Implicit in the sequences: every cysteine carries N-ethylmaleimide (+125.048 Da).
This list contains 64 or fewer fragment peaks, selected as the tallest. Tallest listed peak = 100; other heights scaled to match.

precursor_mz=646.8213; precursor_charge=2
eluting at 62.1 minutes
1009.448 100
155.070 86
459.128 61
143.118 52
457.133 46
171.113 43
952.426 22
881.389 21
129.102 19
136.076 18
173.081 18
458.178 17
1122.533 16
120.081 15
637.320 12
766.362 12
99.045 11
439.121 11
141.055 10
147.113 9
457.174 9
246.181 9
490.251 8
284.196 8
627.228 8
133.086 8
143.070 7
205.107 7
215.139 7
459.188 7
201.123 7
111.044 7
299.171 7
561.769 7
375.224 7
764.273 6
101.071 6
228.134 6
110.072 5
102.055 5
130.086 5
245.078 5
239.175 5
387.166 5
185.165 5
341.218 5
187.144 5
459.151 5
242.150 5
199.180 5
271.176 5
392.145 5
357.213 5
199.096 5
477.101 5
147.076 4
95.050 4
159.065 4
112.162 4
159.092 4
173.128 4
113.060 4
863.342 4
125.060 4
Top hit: GLIGADEFDEVK
Confidence: high
PTMs: none | Molecular formula: C57H89N13O21 | Theoretical neutral mass: 1291.6296 Da | Mass error: -1.2 ppm | Cleavages seen: 10 of 11 | Organism: Caenorhabditis elegans | Precursor neutral mass: 1291.628 Da
Peak annotations: imm(E) at 102.055, imm(F) at 120.081, y1-18 at 129.102, y1-17 at 130.086, a2 at 143.118, y1 at 147.113, b2 at 171.113, internal IGA at 242.150, internal DE at 245.078, y2 at 246.181, b3 at 284.196, b4 at 341.218, y3-18 at 357.213, y3 at 375.224, internal DEF at 392.145, y4 at 490.251, y10(2+) at 561.769, y5 at 637.320, y6 at 766.362, y7 at 881.389, y8 at 952.426, y9 at 1009.448, y10 at 1122.533

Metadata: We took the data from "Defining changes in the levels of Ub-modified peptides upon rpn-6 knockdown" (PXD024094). Organism: Caenorhabditis elegans. The sample: material: whole worms; genotype: wild type; time: day 5 of adulthood; extract: diGly (K-ε-GG) peptide enrichment; treatment: rpn-6 RNAi. Peptides were produced with trypsin as the protease. The fragmentation method was HCD, and the measurements were made on Q Exactive HF.